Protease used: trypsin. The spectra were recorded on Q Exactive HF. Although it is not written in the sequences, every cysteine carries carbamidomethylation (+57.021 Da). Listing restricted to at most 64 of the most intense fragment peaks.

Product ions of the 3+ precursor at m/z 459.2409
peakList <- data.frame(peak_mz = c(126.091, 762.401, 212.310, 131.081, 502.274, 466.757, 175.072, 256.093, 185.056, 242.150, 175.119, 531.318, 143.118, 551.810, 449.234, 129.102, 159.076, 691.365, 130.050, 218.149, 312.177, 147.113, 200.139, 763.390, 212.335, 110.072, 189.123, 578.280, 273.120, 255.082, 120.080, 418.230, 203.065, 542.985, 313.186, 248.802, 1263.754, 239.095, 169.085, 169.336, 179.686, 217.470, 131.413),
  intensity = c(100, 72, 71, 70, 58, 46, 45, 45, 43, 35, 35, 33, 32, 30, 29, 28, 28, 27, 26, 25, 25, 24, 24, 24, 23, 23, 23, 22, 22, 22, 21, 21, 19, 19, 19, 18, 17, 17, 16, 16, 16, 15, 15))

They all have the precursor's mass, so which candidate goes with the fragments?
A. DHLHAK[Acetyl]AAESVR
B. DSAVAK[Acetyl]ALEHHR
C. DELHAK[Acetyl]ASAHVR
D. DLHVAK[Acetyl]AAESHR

Choose B, DSAVAK[Acetyl]ALEHHR.

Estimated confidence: firm, 99%
Explained peaks:
110.07 → H immonium
126.09 → K(ac)-NH3 immonium
143.12 → K(ac) immonium
175.07 → a2
175.12 → y1
185.06 → b2-H2O
203.07 → b2
242.15 → AVA internal
256.09 → b3-H2O
312.18 → y2
313.19 → AK[Acetyl]A internal
449.23 → y3
466.76 → y7++
502.27 → y8++
551.81 → y9++
578.28 → y4
691.37 → y5
762.40 → y6